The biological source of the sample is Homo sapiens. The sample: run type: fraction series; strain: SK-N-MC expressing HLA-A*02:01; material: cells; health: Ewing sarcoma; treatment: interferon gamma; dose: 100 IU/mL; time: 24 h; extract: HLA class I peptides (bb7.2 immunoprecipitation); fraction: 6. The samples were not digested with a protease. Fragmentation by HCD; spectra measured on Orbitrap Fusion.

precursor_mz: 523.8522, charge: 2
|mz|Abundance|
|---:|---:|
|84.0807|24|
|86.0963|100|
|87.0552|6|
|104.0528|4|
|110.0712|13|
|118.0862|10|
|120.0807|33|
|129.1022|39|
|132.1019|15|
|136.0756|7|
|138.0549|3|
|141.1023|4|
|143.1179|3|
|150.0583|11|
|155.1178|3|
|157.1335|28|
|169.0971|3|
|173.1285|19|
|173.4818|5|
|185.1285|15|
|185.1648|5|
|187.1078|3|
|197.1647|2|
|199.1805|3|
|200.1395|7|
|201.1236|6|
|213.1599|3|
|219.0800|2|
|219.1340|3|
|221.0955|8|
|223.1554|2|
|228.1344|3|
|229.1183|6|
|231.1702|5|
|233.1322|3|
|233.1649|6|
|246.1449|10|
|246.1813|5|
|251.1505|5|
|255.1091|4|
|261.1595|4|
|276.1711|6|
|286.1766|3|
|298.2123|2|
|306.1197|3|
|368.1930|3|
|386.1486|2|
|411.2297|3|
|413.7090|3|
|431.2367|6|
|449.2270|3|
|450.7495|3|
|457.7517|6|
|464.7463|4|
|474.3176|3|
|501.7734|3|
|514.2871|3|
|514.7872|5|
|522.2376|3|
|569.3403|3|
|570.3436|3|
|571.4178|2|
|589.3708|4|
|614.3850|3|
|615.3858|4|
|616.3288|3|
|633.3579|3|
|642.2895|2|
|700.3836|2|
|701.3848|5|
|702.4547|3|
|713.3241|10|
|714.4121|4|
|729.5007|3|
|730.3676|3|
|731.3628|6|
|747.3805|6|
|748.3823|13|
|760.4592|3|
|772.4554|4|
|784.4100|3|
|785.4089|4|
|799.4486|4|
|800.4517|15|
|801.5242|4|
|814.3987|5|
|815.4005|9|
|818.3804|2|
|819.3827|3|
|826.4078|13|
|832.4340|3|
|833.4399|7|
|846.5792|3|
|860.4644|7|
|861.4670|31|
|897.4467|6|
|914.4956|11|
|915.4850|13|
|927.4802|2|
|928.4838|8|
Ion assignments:
- 118.0862: y1
- 246.1813: y2
- 571.4178: y5
- 846.5792: y7
- 201.1236: b2
- 589.3708: b5
- 702.4547: b6
- 801.5242: b7
- 173.1285: a2
- 84.0807: imm. K-NH3
- 86.0963: imm. L/I
- 120.0807: imm. F
Top hit: SLFKLIVKV
How sure: confident, 99%
Mods: none | Monoisotopic mass: 1045.6900 Da | Source protein: Telomere-associated protein RIF1 (RIF1, Q5UIP0) | Position in protein: 802-810 | Measured neutral mass: 1045.690 Da
Another precursor seems to contribute: ALIDRMVNL, charge 2, m/z 522.80; its peaks: y1 132.1019, b2 185.1285, y2 246.1449, b3 298.2123, b5 569.3403, b6 700.3836, y6 747.3805, b7 799.4486, y7 860.4644